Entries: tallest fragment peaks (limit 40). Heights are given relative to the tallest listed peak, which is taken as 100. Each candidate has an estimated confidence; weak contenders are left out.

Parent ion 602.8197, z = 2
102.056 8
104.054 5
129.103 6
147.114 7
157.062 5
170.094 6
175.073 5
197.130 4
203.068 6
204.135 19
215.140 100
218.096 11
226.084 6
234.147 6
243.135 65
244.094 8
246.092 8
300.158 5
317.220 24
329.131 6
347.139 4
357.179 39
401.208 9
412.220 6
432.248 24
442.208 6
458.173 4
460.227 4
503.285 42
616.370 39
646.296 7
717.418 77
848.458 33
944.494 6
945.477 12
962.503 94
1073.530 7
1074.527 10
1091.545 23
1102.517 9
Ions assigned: E immonium at 102.056, M immonium at 104.054, y1-H2O at 129.103, y1 at 147.114, y2 at 204.135, a2 at 215.140, int. NM-CO at 218.096, int. EN-H2O at 226.084, b2 at 243.135, int. EN at 244.094, int. NM at 246.092, int. LAD at 300.158, y3 at 317.220, int. NMT-H2O at 329.131, int. NMT at 347.139, b3 at 357.179, int. TLAD at 401.208, y4 at 432.248, int. NMTL at 460.227, y5 at 503.285, y6 at 616.370, y7 at 717.418, y8 at 848.458, y9-H2O at 944.494, y9-NH3 at 945.477, y9 at 962.503, y10-H2O at 1073.530, y10-NH3 at 1074.527, y10 at 1091.545
Best match: LENMTLADLGK
ID confidence: firm, 99%
Chemical formula: C51H89N13O18S
Calculated mass: 1203.6169 Da
Precursor error: +6.6 ppm
Matched intensity: 91%
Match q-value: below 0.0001
Protein match: Chaperonin GroEL (groL, A0A4V0YRB5)
Order not shown by the fragments: none

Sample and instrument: Label-free proteomics of sulfate-reducing bacteria grown on different alcohols as electron donors, with lactate as a non-alcohol control, to identify the alcohol dehydrogenases and aldehyde oxidoreductases used. Desulfofundulus kuznetsovii TPOSR was grown on methanol, ethanol, propanediols, butanol, pentanol and heptanol, with and without cobalt and vitamin B12. Desulfofundulus australicum and Solidesulfovibrio carbinolicus were grown on methanol, ethanol and lactate, in biological triplicates. The sample: material: cells; genotype: wild type; treatment: electron donor: ethanol; dose: 20 mM; medium: sulfate basal medium with cobalt and vitamin B12; time: mid-exponential phase. Peptides were produced with trypsin as the protease. Run on Orbitrap Exploris 480, fragmented with HCD.